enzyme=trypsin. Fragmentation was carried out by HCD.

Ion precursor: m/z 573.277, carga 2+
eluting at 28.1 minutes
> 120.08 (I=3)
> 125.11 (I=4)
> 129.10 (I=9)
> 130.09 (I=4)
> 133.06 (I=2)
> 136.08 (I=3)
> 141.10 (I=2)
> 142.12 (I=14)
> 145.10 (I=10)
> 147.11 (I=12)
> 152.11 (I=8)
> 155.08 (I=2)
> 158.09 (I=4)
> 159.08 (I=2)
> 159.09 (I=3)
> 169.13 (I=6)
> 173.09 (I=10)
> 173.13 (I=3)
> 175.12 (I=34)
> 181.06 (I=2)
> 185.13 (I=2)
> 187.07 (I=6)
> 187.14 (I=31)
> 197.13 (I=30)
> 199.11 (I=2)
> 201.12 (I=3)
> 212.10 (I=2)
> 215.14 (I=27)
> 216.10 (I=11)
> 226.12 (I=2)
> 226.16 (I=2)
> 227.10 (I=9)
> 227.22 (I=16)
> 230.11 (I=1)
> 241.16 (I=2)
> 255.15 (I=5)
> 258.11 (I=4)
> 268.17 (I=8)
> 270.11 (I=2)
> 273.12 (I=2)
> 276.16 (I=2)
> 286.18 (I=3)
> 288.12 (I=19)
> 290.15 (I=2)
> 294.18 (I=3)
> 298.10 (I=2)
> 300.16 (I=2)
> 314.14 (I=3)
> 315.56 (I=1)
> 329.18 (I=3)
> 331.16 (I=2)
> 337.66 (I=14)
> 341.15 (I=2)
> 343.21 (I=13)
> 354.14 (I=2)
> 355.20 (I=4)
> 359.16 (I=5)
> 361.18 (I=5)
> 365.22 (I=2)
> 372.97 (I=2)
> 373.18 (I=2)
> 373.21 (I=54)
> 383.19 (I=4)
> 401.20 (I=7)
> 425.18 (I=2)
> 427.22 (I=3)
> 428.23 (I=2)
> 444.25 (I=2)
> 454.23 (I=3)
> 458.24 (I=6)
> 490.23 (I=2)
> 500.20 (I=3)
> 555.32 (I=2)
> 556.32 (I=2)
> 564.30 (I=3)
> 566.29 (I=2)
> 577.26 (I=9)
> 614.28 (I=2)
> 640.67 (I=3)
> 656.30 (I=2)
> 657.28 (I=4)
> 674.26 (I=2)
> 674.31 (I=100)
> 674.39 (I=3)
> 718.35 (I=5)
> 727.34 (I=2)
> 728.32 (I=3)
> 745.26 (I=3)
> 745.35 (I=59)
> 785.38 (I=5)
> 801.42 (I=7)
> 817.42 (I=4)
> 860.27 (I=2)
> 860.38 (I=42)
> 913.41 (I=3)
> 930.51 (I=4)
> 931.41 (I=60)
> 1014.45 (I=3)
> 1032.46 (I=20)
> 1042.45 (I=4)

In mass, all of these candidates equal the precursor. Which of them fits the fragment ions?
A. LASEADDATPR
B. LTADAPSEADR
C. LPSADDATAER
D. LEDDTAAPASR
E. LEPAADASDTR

B. Matched b and y fragment ions: 8 for A, 15 for B, 2 for C, 2 for D and 2 for E.

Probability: 0.99
Ions assigned: {"145.10": "int TA-CO", "155.08": "int TA-H2O", "158.09": "y1-NH3+", "159.08": "int AD-CO", "173.09": "int TA", "175.12": "y1+", "187.07": "int AD", "187.14": "a2+", "197.13": "b2-H2O+", "215.14": "b2+", "258.11": "int ADA", "268.17": "b3-H2O+", "270.11": "int TAD-H2O", "273.12": "y2-NH3+", "286.18": "b3+", "288.12": "int TAD", "290.15": "y2+", "314.14": "int PSE", "337.66": "y6++", "359.16": "int TADA", "361.18": "y3+", "373.18": "y7++", "373.21": "a4+", "383.19": "b4-H2O+", "401.20": "b4+", "454.23": "b5-H2O+", "490.23": "y4+", "500.20": "int PSEAD", "577.26": "y5+", "656.30": "y6-H2O+", "657.28": "y6-NH3+", "674.31": "y6+", "727.34": "y7-H2O+", "728.32": "y7-NH3+", "745.35": "y7+", "860.38": "y8+", "913.41": "y9-H2O+", "931.41": "y9+", "1014.45": "y10-H2O+", "1032.46": "y10+"}